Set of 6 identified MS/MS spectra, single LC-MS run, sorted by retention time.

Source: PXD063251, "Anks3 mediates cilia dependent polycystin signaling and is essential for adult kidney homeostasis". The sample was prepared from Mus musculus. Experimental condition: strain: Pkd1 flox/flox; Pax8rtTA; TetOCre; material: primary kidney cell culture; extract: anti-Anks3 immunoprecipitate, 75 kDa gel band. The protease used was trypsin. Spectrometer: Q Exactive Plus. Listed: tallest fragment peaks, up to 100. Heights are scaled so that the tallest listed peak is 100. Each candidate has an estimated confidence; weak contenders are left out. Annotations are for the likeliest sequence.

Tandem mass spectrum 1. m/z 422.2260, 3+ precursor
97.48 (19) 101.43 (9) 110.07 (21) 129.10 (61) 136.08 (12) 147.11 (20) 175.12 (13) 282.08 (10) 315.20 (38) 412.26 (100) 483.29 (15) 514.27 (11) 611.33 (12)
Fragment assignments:
ion	m/z
y1	147.11
y3	315.20
y4	412.26
y5	483.29
y1-H2O	129.10
H immonium	110.07
Interpretation: KHQVSSDAPPAK
Match probability: 0.90
Intensity explained: 75% | Bond coverage: 4 of 11 | Protein match: ATP-dependent DNA helicase DDX31 (Ddx31, Q6NZQ2) | Species: Mus musculus

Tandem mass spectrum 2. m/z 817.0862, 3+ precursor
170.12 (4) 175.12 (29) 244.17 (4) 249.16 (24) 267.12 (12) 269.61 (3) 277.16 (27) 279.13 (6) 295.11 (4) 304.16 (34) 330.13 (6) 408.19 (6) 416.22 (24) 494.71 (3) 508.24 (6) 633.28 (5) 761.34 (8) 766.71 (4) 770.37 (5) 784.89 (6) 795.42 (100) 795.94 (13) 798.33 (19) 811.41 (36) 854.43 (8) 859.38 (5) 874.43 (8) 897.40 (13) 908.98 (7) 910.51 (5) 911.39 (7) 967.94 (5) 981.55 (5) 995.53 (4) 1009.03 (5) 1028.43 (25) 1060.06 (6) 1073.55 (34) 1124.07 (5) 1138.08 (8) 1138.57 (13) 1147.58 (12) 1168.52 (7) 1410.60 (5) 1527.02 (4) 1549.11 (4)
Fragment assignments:
ion	m/z
y1	175.12
y2	304.16
y5	633.28
y7	859.38
y8²⁺	508.24
y13²⁺	770.37
b8	910.51
b9	981.55
b14²⁺	795.94
b16²⁺	908.98
b18²⁺	1009.03
b19²⁺	1073.55
b20²⁺	1138.08
y20-NH3²⁺	1138.57
precursor-NH3³⁺	811.41
int. EAE	330.13
Interpretation: RQVVEAVQAPVQERPEAEEER
Match probability: 0.90
Intensity explained: 37% | Bond coverage: 8 of 20 | Protein match: Ladinin-1 (Lad1, P57016) | Species: Mus musculus

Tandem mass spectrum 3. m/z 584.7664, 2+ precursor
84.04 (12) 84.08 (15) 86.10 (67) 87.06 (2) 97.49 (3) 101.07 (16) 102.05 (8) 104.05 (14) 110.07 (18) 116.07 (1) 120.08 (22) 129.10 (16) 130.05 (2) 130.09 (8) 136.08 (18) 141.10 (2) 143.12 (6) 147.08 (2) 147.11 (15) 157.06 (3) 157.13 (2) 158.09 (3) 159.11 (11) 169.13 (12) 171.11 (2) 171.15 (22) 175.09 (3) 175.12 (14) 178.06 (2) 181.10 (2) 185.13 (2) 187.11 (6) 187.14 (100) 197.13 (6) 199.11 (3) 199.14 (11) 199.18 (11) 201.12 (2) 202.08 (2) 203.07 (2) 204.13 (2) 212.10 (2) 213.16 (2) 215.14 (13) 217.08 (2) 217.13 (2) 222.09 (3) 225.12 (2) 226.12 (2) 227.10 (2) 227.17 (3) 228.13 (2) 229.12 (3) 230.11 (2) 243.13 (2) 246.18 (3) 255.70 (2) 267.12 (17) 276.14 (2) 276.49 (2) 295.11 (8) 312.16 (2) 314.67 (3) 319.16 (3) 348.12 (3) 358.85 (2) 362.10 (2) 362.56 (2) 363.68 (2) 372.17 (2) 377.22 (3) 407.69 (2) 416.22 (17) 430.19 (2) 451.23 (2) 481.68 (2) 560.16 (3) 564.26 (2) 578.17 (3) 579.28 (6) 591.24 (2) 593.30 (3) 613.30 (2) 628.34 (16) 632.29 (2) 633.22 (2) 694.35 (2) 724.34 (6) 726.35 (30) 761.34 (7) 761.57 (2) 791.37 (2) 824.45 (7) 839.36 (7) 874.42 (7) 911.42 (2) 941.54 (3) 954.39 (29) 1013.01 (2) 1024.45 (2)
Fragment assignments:
ion	m/z
y1	147.11
y2	246.18
y3	377.22
y5	593.30
y6	724.34
y7	839.36
y8	954.39
b2	215.14
y1-H2O	129.10
y1-NH3	130.09
b2-H2O	197.13
b3-H2O	312.16
a2	187.14
int. MSE	348.12
int. DDM	362.10
E-H2O immonium	84.04
K-NH3 immonium	84.08
L/I immonium	86.10
E immonium	102.05
M immonium	104.05
Interpretation: TLDDMSEMVK
Match probability: 0.99
Intensity explained: 45% | Bond coverage: 7 of 9 | Protein match: Intraflagellar transport protein 81 homolog (Ift81, O35594) | Species: Mus musculus

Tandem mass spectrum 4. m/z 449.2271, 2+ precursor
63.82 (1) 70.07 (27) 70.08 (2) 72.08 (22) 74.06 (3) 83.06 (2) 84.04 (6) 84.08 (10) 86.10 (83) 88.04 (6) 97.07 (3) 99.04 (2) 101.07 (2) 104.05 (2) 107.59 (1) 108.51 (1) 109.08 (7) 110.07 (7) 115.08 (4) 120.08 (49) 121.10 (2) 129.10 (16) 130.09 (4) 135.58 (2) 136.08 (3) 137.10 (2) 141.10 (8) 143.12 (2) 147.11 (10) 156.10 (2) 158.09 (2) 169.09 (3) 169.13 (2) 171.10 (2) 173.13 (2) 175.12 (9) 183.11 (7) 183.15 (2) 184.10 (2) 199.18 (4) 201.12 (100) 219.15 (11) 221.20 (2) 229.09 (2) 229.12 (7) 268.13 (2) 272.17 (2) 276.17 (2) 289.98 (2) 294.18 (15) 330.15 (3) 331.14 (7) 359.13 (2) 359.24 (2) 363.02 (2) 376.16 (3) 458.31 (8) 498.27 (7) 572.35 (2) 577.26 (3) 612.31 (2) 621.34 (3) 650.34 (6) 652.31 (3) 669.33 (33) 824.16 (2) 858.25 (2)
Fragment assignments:
ion	m/z
y1	147.11
y2	294.18
y4	498.27
y5	612.31
y6	669.33
b2	229.12
y1-H2O	129.10
y1-NH3	130.09
y2-H2O	276.17
y6-NH3	652.31
b3-H2O	268.13
a1	88.04
a2	201.12
int. GNG	229.09
int. GNGF	376.16
K-NH3 immonium	84.08
L/I immonium	86.10
F immonium	120.08
Interpretation: DLGNGFFK
Match probability: 0.99
Intensity explained: 63% | Bond coverage: 5 of 7 | Protein match: RNA polymerase II-associated protein 3 (Rpap3, Q9D706) | Species: Mus musculus

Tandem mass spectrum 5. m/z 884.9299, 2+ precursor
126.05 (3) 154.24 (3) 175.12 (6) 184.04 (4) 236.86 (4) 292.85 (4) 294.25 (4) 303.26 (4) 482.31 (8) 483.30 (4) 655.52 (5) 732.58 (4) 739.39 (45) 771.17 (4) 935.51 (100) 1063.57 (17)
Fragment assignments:
ion	m/z
y1	175.12
y4	482.31
y6	739.39
y8	935.51
y9	1063.57
Interpretation: IGM[Oxidation]DC[Carbamidomethyl]LQPVPC[Carbamidomethyl]PPLR
Match probability: 0.90
Intensity explained: 80% | Bond coverage: 5 of 14 | Protein match: ATPase family gene 2 protein homolog B (Afg2b, A0A7N9VSG0) | Species: Mus musculus

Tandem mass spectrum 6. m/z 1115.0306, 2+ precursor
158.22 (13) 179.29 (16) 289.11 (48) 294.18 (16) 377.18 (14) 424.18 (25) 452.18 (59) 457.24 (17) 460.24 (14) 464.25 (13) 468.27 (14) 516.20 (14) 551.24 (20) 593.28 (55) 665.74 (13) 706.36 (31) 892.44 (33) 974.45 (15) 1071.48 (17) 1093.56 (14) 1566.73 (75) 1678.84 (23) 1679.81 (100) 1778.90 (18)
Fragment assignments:
ion	m/z
y5	593.28
y6	706.36
y7	892.44
b3	289.11
b4	452.18
b5	551.24
a4	424.18
int. NYV	377.18
Interpretation: SSNYVLTDEQSLWIEDTTK
Match probability: 0.90
Intensity explained: 42% | Bond coverage: 6 of 18 | Protein match: THO complex subunit 1 (Thoc1, Q8R3N6) | Species: Mus musculus